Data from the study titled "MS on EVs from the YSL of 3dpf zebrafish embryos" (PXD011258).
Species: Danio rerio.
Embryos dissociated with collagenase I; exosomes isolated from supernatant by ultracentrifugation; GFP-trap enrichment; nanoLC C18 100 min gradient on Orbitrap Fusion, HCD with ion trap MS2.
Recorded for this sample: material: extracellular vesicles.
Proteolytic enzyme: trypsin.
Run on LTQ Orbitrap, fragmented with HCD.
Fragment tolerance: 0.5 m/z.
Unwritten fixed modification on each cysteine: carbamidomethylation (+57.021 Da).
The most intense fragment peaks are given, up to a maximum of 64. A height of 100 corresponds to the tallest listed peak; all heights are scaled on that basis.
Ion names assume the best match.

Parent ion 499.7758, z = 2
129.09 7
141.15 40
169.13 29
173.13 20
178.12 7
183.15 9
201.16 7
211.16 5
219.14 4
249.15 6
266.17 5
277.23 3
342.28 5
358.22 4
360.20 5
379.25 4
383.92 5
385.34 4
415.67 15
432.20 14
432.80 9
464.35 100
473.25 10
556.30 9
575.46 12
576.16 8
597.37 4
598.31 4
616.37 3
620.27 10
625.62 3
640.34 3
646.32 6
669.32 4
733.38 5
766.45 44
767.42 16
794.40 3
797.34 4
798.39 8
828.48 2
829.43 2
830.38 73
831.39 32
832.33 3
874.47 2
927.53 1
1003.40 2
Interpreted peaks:
360.20: y4
473.25: y5 +I
620.27: y6 +M[+15.9949]
733.38: y7 +L
830.38: y8 +P
415.67: y8^2
927.53: y9 +P
464.35: y9^2
169.13: b2 +AP
266.17: b3 +P
379.25: b4 +L
767.42: b8
141.15: a2
831.39: y8 13C
Sequence: APPLM[+15.9949]IAGGR
Reliability: 99%
Mods: oxidation on M5 | Elemental formula: C43H75N13O12S | Calculated monoisotopic mass: 997.5379 Da | Precursor error: -0.8 ppm | Share of listed intensity explained: 60% | Cleavages seen: 7 of 9 | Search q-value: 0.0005 | Order not shown by the fragments: A7-G8, G9-R10